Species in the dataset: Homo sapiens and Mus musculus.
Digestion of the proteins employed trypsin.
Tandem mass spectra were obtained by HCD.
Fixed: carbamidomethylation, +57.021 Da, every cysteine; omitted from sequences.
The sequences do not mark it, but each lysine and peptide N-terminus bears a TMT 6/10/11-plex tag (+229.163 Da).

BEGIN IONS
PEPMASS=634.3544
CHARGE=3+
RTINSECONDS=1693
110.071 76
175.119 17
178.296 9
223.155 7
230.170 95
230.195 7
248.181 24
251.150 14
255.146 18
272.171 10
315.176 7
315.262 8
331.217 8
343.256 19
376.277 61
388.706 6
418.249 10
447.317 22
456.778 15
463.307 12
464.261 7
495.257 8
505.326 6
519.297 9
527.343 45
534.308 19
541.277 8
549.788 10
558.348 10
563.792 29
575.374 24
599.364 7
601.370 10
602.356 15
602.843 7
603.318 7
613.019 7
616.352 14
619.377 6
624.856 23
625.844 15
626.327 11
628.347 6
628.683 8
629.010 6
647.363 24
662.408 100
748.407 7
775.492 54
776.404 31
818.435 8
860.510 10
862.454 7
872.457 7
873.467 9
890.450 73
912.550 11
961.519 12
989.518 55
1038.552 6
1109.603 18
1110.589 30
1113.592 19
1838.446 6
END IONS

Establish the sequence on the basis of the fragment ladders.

The precursor appears at m/z 634.3544 with charge 3+; its neutral mass is 1900.041 Da.

y ions: C-terminus first, starting mass water plus a proton (19.018):
y1 376.277: +357.259 = K(+229.16)
y2 447.317: +71.040 = A
y3 575.374: +128.057 = Q
y4 662.408: +87.034 = S
y5 775.492: +113.084 = L/I
y6 912.550: +137.058 = H
Delta mass, final y ion to intact peptide (MH+): 988.50 = an unresolved gap

b series, N-terminal end first, starting from the mass of a proton (1.007):
b1 331.217: +330.210 = T with the terminal +229.16
b2 418.249: +87.032 = S
b3 519.297: +101.048 = T
b4 647.363: +128.066 = Q
b5 776.404: +129.041 = E
b6 890.450: +114.046 = N
b7 989.518: +99.068 = V

The peptide matched here is TSTQENVHLSQAK; its mass is calculated as 1900.042 Da. The ladders do not distinguish L from I.

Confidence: 0.99
Marked peaks:
y4	662.408
tag ion	230.170
H immonium	110.071
b6	890.450
y1	376.277
b7	989.518
y5	775.492
b5	776.404
b8++	563.792
b4	647.363
y3	575.374
y2	447.317
y6++	456.778
HL internal	251.150
a7	961.519
y6	912.550
y3-NH3	558.348
b2	418.249
b3	519.297
parent-NH3+++	628.683
b1	331.217
a5	748.407
a6	862.454
HL-CO internal	223.155
NVHL internal	464.261
parent-H2O+++	628.347